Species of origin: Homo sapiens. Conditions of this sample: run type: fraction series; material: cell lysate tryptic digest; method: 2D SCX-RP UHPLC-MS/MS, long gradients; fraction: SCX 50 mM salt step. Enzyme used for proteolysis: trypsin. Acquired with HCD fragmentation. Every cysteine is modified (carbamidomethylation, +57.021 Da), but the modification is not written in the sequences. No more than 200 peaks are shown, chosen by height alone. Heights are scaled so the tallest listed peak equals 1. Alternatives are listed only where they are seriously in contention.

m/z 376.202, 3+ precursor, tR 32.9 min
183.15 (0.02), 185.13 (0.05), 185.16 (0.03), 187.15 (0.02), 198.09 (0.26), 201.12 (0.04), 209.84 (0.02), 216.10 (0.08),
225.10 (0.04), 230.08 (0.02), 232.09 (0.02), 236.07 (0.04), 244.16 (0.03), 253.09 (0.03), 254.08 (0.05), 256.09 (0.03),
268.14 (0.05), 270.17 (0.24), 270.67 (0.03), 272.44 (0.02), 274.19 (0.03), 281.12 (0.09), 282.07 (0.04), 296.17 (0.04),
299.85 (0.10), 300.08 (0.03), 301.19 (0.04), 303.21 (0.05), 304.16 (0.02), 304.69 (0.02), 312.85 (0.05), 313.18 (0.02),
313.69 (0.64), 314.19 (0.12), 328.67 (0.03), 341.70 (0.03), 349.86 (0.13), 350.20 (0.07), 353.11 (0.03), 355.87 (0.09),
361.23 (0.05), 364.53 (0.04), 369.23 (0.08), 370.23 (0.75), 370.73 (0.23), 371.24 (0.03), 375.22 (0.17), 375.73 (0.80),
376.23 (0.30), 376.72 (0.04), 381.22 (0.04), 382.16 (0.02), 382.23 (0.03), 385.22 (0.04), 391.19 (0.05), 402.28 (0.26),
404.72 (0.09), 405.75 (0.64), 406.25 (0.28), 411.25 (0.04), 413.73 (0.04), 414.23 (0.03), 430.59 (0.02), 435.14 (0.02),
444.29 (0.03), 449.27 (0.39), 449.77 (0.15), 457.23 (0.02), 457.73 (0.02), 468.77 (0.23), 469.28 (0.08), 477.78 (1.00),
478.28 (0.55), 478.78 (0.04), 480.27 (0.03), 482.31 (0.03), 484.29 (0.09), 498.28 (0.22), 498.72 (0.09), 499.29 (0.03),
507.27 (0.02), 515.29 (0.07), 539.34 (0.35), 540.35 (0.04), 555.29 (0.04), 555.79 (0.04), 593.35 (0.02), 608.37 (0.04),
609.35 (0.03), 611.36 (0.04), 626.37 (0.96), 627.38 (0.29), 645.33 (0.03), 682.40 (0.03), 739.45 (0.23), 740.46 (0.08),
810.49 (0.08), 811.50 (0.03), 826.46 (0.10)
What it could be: {"(carb)-EGSALSHVRK": "99%"}
Mods: carbamylation on the N-terminus
Molecular formula: C46H79N17O16
Share of listed intensity explained: 68%
Backbone bonds with an ion: 8 of 9
Protein: Protein LSM12 (LSM12, Q3MHD2)
Protein positions: 155-164
Residues whose order the peaks leave open: R9-K10
Assignments: int(AL) 185.13 | int(GSA-H2O) 198.09 | int(LS) 201.12 | int(GSA) 216.10 | int(SH) 225.10 | b2 230.08 | y4++ 270.17 | y4++ isotope 270.67 | y8+++ 299.85 | y2 303.21 | y5-H2O++ 304.69 | y5++ 313.69 | y5++ isotope 314.19 | y6-H2O++ 361.23 | y6++ 370.23 | y6++ isotope 370.73 | y6++ 2nd isotope 371.24 | y3 402.28 | y7++ 405.75 | y7++ isotope 406.25 | y8++ 449.27 | y8++ isotope 449.77 | y9-H2O++ 468.77 | y9-H2O++ isotope 469.28 | y9++ 477.78 | y9++ isotope 478.28 | y9++ 2nd isotope 478.78 | y4 539.34 | y4 isotope 540.35 | y5-H2O 608.37 | y5-NH3 609.35 | y5 626.37 | y5 isotope 627.38 | y6 739.45 | y6 isotope 740.46 | y7 810.49 | y7 isotope 811.50